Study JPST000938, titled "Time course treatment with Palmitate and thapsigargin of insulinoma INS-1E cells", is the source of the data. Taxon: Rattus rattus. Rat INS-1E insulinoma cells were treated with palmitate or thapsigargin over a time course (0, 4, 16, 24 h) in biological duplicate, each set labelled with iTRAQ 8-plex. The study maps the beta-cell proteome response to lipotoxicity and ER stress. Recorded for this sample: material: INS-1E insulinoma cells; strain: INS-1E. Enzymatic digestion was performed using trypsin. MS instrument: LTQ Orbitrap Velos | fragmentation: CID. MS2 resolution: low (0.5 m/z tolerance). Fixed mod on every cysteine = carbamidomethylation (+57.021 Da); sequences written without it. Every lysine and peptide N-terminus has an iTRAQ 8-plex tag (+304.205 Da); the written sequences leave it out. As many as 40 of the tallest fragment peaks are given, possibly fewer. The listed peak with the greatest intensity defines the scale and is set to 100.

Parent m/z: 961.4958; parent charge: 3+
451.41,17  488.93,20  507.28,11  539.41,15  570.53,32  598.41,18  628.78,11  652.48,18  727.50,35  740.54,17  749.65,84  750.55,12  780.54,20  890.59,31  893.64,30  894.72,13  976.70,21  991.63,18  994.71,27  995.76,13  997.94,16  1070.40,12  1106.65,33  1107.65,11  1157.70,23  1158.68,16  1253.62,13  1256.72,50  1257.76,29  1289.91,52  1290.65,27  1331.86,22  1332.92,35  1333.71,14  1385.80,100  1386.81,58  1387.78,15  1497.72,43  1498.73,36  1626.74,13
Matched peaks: b9 (1385.80) | y9^2 (749.65) | b9 M+1 (1386.81) | b8 (1256.72) | y9 (1497.72) | y9 M+1 (1498.73) | y3 (727.50) | y6 (1106.65) | y4 (890.59) | b5 (893.64) | b8 M+1 (1257.76) | b6 (994.71) | b7 (1157.70) | b6-18 (976.70) | b4 (780.54) | b3 (652.48) | y5 (991.63) | y2 (598.41) | y9-18^2 (740.54) | y1 (451.41) | b7 M+1 (1158.68) | b2 (539.41) | b5 M+1 (894.72) | y7 (1253.62) | y10 (1626.74) | y6 M+1 (1107.65)
Peptide: AYIQITYVEPFFDTYEM[Oxidation]K
Assignment confidence: 0.99
Calculated mass: 2881.4709 Da; Intensity explained: 73%; Bonds covered: 15 of 17; Precursor neutral mass: 2881.466 Da; Residues the ladder does not order: A1-Y2, P10-F11